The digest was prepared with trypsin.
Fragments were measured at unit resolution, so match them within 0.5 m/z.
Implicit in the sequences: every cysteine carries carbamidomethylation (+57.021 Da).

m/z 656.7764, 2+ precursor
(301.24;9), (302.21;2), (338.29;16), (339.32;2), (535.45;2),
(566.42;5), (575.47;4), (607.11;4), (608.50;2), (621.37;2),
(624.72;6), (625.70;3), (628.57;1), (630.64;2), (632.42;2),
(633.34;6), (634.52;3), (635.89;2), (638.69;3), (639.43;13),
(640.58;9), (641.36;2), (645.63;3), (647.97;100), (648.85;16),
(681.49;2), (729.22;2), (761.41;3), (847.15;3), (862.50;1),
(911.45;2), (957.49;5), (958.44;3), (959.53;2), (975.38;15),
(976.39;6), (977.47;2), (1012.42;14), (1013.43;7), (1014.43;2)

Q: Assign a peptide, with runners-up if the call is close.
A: YHTDDDIDYR [0.99]

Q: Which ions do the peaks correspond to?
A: b2 301.24, y2 338.29, y4 566.42, y9++ 575.47, parent-H2O++ 647.97, y5 681.49, y7 911.45, b8-H2O 957.49, b8 975.38, b8 13C 976.39, y8 1012.42, y8 13C 1013.43

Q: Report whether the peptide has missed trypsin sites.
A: Missed sites: 0.

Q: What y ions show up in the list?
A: y2, y4, y5, y7, y8 and y9.

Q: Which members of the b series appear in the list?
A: b2 and b8.